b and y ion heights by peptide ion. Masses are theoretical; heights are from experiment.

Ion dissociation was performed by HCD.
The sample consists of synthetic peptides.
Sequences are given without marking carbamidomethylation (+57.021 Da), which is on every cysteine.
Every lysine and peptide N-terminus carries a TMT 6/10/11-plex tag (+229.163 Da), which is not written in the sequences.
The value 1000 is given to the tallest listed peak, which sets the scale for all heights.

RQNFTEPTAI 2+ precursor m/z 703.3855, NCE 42
132.102: 290 (y1)
203.139: 230 (y2)
304.187: 60 (y3)
386.271: 230 (b1)
401.239: 150 (y4)
438.748: 370 (b5^2+)
503.269: 1000 (b6^2+)
514.330: 60 (b2)
530.282: 110 (y5)
551.796: 560 (b7^2+)
602.320: 170 (b8^2+)
628.373: 140 (b3)
637.838: 30 (b9^2+)
775.441: 100 (b4)
876.489: 130 (b5)
1005.531: 420 (b6)
1203.632: 30 (b8)

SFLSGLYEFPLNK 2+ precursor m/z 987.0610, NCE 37
317.202: 320 (b1)
376.276: 310 (y1)
464.271: 480 (b2)
490.319: 330 (y2)
577.355: 370 (b3)
603.403: 50 (y3)
664.387: 270 (b4)
700.456: 1000 (y4)
721.408: 390 (b5)
834.492: 420 (b6)
847.524: 320 (y5)
976.567: 130 (y6)
997.556: 240 (b7)
1126.598: 430 (b8)
1139.630: 150 (y7)
1252.714: 30 (y8)
1273.667: 230 (b9)
1309.735: 80 (y9)
1370.719: 10 (b10)
1396.767: 100 (y10)
1483.803: 20 (b11)
1509.851: 30 (y11)
1597.846: 20 (b12)
1656.920: 10 (y12)

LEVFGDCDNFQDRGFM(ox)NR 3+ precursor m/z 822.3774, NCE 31
175.119: 333 (y1)
343.254: 333 (b1)
398.698: 778 (y6^2+)
472.297: 444 (b2)
571.365: 444 (b3)
640.287: 111 (y5)
650.796: 1000 (y10^2+)
718.434: 333 (b4)
788.325: 556 (y12^2+)
890.482: 778 (b6)
997.418: 111 (y16^2+)
1061.939: 111 (y17^2+)
1146.007: 111 (b17^2+)
1165.540: 778 (b8)
1279.583: 111 (b9)
1669.737: 222 (b12)

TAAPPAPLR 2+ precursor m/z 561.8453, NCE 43
175.119: 540 (y1)
288.203: 20 (y2)
325.703: 20 (y6^2+)
331.218: 280 (b1)
385.256: 130 (y3)
402.255: 510 (b2)
456.293: 30 (y4)
473.292: 1000 (b3)
553.346: 90 (y5)
570.345: 90 (b4)
650.398: 230 (y6)
667.398: 10 (b5)
721.436: 60 (y7)
738.435: 130 (b6)
792.473: 90 (y8)

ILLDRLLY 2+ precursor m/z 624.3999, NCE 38
182.081: 120 (y1)
295.165: 130 (y2)
343.254: 1000 (b1)
420.779: 690 (b5^2+)
456.338: 870 (b2)
477.321: 200 (b6^2+)
533.863: 210 (b7^2+)
564.350: 520 (y4)
569.422: 310 (b3)
684.449: 680 (b4)
905.545: 540 (y7)

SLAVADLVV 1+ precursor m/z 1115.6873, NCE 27
317.202: 60 (b1)
430.286: 130 (b2)
501.323: 300 (b3)
600.392: 480 (b4)
671.429: 310 (b5)
786.456: 900 (b6)
899.540: 850 (b7)
998.608: 1000 (b8)

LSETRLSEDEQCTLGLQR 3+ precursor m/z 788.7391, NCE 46
175.119: 1000 (y1)
303.178: 170 (y2)
343.254: 500 (b1)
408.742: 160 (b5^2+)
416.262: 70 (y3)
430.286: 360 (b2)
473.283: 370 (y4)
508.801: 40 (b7^2+)
559.329: 760 (b3)
573.322: 130 (b8^2+)
586.367: 200 (y5)
630.835: 830 (b9^2+)
660.377: 220 (b4)
687.415: 170 (y6)
695.357: 200 (b10^2+)
759.386: 220 (b11^2+)
839.401: 60 (b12^2+)
847.445: 140 (y7)
975.504: 90 (y8)
1031.520: 60 (b16^2+)
1104.547: 210 (y9)
1219.574: 50 (y10)
1260.663: 50 (b9)
1435.648: 40 (y12)

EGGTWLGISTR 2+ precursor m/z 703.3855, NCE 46
175.119: 980 (y1)
276.167: 150 (y2)
359.213: 350 (b1)
363.199: 150 (y3)
416.234: 150 (b2)
473.256: 320 (b3)
476.283: 40 (y4)
533.304: 170 (y5)
574.303: 1000 (b4)
646.388: 90 (y6)
760.383: 650 (b5)
832.468: 70 (y7)
873.467: 180 (b6)
930.488: 260 (b7)
933.515: 20 (y8)
990.537: 20 (y9)
1043.572: 10 (b8)
1047.558: 130 (y10)

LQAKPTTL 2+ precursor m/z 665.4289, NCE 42
132.102: 20 (y1)
233.150: 140 (y2)
334.197: 30 (y3)
343.254: 1000 (b1)
431.250: 210 (y4)
450.308: 810 (b4^2+)
471.313: 1000 (b2)
498.834: 50 (b5^2+)
542.350: 620 (b3)
549.358: 200 (b6^2+)
599.882: 100 (b7^2+)
788.508: 200 (y5)
859.545: 120 (y6)
899.608: 60 (b4)
987.604: 130 (y7)

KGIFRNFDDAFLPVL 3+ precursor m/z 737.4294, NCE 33
132.102: 20 (y1)
231.170: 90 (y2)
328.223: 540 (y3)
441.307: 40 (y4)
530.855: 20 (b5^2+)
587.428: 10 (b1)
718.924: 150 (b8^2+)
776.438: 390 (b9^2+)
811.956: 440 (b10^2+)
885.491: 1000 (b11^2+)
942.033: 630 (b12^2+)
1040.093: 10 (b14^2+)

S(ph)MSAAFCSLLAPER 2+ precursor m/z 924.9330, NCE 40
175.119: 1000 (y1)
304.162: 40 (y2)
397.169: 330 (b1)
401.214: 620 (y3)
472.251: 440 (y4)
585.336: 180 (y5)
686.278: 90 (b4)
698.420: 120 (y6)
757.315: 250 (b5)
785.452: 160 (y7)
904.384: 80 (b6)
945.482: 160 (y8)
1092.551: 170 (y9)
1163.588: 160 (y10)
1234.625: 120 (y11)
1321.657: 150 (y12)
1452.697: 120 (y13)

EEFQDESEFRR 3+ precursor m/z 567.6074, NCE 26
175.119: 143 (y1)
239.648: 286 (y3^2+)
347.685: 286 (y5^2+)
412.206: 1000 (y6^2+)
488.255: 143 (b2)
635.324: 143 (b3)
763.852: 286 (b10^2+)
878.409: 571 (b5)